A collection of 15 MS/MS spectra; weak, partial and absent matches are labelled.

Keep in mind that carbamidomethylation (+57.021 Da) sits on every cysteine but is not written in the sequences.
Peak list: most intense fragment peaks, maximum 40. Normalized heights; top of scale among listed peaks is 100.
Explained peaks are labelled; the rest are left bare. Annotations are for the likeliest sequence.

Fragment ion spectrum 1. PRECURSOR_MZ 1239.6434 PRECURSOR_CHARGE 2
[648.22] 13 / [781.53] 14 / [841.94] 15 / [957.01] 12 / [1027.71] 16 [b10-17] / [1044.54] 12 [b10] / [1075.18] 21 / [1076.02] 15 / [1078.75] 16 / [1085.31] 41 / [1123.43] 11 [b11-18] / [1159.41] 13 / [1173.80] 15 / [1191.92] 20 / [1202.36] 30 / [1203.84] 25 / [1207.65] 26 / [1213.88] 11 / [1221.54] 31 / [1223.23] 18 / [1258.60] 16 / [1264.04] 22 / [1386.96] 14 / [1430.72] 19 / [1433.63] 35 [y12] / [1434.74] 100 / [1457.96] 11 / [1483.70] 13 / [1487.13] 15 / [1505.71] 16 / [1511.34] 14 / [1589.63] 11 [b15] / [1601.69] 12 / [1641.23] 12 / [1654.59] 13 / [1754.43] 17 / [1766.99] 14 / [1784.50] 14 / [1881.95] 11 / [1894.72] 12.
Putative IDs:
1. VIGDVIDNFAPTAEM(+15.99)LVQYPIR selected as M+1 (40%)
2. VIGDVIDNFAPTAEM(+15.99)LVQ(+0.98)YPIR (15%)
Either deamidation, or the instrument picked a heavier isotope.

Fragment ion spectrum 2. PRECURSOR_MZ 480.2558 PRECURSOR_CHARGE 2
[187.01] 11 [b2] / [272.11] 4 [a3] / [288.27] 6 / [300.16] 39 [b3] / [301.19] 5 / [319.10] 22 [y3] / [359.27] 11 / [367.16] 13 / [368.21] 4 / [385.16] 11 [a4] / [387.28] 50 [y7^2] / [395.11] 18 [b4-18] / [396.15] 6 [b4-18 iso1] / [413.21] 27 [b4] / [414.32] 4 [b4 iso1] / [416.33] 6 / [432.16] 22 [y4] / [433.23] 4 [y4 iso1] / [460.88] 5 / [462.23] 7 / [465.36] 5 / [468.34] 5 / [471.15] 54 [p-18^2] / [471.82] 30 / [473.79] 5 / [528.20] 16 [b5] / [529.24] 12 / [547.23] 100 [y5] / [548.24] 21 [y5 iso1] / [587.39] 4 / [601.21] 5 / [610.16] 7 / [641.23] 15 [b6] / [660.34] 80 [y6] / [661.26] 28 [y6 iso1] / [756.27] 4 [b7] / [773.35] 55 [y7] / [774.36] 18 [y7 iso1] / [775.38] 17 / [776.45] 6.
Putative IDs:
1. ADLLDIN(+0.98)GK (95%)
Modifications: deamidation on N7
Formula: C41H70N10O16
Intensity explained: 80%
Species: Ceratopteris richardii

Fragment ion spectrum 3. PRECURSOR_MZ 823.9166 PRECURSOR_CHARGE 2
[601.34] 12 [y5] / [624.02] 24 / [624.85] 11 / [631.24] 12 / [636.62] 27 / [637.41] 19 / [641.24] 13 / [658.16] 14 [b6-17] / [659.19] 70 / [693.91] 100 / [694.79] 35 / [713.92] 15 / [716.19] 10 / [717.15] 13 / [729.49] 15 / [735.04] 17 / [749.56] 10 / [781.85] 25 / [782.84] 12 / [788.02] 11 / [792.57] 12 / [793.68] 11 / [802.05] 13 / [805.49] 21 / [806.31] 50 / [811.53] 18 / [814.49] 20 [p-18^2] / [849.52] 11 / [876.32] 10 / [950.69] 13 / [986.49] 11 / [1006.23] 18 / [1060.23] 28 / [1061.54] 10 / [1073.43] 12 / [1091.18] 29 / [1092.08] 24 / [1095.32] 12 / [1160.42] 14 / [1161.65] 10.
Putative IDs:
1. SQAQEMQEIELALR selected as M+1 (40%)
2. GRVAGCGISAGGGGSGLGR selected as M+1 (25%)
The evidence is split between these peptides.

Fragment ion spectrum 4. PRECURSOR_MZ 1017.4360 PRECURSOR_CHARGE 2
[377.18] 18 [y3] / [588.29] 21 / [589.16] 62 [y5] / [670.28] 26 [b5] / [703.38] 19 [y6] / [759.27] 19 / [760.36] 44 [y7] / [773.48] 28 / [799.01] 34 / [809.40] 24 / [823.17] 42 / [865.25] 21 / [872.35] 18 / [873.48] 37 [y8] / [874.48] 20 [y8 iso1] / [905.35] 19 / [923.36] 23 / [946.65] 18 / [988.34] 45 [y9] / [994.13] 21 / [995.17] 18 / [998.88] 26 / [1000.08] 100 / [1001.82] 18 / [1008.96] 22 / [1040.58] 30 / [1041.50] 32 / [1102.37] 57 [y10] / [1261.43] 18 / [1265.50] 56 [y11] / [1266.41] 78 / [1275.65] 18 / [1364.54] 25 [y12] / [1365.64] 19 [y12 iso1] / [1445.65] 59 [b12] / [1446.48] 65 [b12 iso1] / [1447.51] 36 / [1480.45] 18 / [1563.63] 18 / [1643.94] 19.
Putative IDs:
1. IYDYDVYNDLGNPDN(+0.98)DK (75%)
2. IYDYDVYNDLGN(+0.98)PDNDK (20%)
The site of the modification is ambiguous.
Species: Ceratopteris richardii

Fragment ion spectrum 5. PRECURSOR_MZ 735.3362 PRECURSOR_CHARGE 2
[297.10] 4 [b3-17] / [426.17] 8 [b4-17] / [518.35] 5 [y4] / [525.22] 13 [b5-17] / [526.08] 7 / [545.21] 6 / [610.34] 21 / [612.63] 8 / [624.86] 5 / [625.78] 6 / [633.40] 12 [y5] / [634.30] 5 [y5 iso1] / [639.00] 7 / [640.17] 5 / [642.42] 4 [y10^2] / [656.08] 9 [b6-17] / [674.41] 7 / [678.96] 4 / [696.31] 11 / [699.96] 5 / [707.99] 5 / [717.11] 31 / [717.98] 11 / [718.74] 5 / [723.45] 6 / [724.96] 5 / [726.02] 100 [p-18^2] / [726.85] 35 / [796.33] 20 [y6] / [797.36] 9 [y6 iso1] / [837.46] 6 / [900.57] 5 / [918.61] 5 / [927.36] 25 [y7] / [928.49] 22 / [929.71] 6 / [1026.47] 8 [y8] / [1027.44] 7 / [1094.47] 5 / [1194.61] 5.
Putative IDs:
1. QGQEVMYDLEEK selected as M+1 (98%)
Modifications: none
Formula: C62H97N15O24S
Intensity explained: 47%

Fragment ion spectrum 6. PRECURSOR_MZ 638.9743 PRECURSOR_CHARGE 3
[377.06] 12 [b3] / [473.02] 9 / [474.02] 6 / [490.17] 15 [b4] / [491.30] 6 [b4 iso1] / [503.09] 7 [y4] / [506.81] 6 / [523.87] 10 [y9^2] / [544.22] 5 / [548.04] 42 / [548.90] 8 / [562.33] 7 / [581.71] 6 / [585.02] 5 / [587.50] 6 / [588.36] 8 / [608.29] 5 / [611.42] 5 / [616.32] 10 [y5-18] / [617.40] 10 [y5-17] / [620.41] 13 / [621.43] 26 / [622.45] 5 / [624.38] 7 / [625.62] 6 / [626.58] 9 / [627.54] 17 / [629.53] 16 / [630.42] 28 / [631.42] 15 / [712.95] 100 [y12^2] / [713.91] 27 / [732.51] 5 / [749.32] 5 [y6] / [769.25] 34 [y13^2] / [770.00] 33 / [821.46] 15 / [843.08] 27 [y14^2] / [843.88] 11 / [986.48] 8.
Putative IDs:
1. DNFIYSKPSIDMQAER selected as M+1 (99%)
Modifications: none
Formula: C83H128N22O28S
Intensity explained: 40%
Species: Ceratopteris richardii

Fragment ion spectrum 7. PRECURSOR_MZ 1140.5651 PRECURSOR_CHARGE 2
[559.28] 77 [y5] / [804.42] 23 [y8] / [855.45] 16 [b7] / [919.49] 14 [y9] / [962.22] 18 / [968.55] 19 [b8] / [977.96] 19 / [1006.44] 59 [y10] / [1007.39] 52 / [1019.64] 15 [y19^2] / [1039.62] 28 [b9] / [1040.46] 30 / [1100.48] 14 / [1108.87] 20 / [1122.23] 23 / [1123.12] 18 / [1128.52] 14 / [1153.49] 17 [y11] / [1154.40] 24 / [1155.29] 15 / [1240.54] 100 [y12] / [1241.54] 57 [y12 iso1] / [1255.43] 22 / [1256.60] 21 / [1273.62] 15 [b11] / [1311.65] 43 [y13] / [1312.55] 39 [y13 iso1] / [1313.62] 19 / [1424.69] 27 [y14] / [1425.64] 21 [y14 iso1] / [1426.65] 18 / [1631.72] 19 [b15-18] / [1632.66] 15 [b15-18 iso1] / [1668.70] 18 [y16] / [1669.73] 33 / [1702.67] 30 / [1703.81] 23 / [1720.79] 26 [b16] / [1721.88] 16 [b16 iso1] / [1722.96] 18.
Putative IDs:
1. LQQQIDELASFSDSSAPSVTR selected as M+1 (99%)
Modifications: none
Formula: C96H155N27O37
Intensity explained: 61%
Species: Ceratopteris richardii

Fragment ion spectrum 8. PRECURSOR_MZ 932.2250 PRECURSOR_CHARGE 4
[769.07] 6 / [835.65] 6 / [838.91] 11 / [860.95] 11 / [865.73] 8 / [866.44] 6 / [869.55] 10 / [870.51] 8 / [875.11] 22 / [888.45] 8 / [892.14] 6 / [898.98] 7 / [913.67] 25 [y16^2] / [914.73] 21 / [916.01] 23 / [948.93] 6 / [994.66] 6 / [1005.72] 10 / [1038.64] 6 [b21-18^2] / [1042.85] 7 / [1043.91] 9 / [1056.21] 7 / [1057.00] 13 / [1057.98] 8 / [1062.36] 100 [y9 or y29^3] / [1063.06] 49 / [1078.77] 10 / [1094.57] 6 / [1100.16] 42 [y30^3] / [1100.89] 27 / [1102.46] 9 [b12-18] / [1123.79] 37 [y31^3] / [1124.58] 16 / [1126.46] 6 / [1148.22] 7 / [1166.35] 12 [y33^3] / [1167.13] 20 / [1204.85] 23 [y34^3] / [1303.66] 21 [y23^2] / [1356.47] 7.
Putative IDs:
1. LDGAAIGNGLTHPIVQVQDHGPTAYHM(+15.99)GLIDEIQK selected as M+1 (80%)

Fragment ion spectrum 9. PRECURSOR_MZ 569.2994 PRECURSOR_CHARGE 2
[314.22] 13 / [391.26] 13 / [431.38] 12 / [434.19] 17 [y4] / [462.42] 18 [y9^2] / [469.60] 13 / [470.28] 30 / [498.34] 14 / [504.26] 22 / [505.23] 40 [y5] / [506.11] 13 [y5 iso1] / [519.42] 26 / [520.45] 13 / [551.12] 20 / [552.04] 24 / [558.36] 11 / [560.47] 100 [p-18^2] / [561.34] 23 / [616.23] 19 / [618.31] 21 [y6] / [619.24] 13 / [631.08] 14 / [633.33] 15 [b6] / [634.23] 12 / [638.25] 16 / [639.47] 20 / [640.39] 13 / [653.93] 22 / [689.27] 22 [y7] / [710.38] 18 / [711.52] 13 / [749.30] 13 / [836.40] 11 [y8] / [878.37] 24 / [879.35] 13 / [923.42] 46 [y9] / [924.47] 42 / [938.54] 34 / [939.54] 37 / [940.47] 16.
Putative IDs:
1. TLSFAIADGSR (99%)
Modifications: none
Formula: C49H80N14O17
Intensity explained: 35%
Species: Ceratopteris richardii

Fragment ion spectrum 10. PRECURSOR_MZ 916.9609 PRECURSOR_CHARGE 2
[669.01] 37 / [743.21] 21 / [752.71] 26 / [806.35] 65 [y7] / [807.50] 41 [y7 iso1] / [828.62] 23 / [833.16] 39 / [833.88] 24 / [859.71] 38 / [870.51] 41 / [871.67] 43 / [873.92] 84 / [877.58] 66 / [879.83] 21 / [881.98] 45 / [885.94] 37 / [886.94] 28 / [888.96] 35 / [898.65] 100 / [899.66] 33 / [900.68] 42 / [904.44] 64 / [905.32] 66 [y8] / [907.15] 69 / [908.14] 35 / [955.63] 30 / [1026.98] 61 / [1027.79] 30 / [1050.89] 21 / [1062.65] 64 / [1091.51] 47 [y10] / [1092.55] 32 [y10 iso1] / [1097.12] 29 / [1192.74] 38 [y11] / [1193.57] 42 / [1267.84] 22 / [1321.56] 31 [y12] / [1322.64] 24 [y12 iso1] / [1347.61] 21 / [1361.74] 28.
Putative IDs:
1. IAVDLETGEVSENTEVK (90%)
Modifications: none
Formula: C77H129N19O32
Intensity explained: 21%
Species: Ceratopteris richardii
Cleavage: one end was not made by the enzyme

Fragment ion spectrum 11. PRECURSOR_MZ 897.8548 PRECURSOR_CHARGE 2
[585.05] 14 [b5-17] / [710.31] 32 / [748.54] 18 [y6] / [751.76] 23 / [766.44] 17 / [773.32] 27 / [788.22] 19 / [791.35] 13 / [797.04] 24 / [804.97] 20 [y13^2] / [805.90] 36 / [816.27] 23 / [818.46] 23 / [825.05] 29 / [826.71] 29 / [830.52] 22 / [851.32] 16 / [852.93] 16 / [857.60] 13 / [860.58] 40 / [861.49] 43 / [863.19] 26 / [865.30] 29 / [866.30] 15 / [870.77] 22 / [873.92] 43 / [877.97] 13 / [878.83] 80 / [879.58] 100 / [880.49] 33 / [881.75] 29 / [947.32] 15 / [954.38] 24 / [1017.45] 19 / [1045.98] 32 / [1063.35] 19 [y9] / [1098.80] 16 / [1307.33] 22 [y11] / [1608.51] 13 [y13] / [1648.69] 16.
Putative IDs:
1. GQWDDEDAEEEEDVK selected as M+1 (45%)

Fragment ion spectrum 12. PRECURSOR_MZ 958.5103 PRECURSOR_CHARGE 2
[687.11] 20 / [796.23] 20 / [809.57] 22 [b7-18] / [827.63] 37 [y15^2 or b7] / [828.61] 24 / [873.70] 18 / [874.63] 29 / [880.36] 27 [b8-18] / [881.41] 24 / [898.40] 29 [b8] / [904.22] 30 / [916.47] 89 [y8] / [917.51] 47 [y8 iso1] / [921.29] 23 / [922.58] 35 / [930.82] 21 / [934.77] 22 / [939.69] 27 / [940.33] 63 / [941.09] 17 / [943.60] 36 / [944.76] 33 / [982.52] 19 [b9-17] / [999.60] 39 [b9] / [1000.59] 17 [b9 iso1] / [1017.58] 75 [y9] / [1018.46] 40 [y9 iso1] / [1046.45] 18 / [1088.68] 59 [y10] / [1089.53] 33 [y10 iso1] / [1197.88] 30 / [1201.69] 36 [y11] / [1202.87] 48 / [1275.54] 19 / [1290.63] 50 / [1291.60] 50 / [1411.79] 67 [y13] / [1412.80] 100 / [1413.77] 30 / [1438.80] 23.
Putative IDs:
1. TCNQPILATPGEVFVLR selected as M+1 (90%)
Modifications: only the fixed ones
Formula: C85H139N23O25S
Intensity explained: 44%
Species: Ceratopteris richardii

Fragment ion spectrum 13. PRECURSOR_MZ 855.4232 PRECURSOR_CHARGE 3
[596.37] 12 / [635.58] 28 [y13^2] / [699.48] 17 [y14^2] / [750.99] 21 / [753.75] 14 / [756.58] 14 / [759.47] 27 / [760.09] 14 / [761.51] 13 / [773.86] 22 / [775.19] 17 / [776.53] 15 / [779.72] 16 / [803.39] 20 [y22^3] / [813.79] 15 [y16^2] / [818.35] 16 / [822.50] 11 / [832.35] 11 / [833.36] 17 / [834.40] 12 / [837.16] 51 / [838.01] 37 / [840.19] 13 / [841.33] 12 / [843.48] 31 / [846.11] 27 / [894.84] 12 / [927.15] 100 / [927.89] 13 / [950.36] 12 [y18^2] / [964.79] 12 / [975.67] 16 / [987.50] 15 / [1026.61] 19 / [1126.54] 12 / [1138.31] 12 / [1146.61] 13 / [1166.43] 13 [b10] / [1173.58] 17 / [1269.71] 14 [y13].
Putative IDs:
1. GVCSNFLCDLKPGEEVSITGPVGK selected as M+1 (30%)

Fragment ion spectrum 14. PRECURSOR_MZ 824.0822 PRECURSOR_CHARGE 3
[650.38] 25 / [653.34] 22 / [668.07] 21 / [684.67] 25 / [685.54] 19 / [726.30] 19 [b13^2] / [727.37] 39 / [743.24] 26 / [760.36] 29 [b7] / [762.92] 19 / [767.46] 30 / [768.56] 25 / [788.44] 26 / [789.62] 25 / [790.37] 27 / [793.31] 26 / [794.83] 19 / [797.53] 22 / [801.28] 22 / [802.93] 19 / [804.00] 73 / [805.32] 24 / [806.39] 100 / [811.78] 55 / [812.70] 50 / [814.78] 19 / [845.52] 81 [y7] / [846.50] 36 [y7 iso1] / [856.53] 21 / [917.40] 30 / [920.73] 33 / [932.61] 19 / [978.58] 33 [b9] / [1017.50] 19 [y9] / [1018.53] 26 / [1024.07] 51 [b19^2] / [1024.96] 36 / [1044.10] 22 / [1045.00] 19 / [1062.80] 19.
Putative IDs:
1. QWFGAGIFAENTETAPVNIFQK selected as M+2 (60%)

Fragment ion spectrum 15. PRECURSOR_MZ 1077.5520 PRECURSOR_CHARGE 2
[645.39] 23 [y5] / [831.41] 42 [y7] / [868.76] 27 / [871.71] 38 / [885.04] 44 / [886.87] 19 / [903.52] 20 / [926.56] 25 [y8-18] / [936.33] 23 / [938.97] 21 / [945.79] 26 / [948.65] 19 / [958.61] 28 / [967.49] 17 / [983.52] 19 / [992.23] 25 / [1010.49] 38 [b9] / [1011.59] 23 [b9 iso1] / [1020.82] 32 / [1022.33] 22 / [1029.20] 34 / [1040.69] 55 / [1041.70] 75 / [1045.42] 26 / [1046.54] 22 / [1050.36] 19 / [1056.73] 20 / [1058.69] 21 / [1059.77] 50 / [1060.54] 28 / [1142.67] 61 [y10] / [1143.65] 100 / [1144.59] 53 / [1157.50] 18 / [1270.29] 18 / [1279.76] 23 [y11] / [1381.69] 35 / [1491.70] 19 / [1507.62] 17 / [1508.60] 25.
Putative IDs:
1. VAIQMNDTHPTLSVPELMR selected as M+2 (90%)
Modifications: none
Formula: C92H154N26O29S2
Intensity explained: 19%
Species: Ceratopteris richardii

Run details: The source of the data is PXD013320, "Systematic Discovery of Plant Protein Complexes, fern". The sample was taken from Ceratopteris richardii. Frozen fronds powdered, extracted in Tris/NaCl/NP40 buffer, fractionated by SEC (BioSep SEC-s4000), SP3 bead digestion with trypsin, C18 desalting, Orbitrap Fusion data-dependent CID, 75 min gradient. Digestion: trypsin. MS used: Orbitrap Fusion. Fragments were measured at unit resolution, so match them within 0.5 m/z.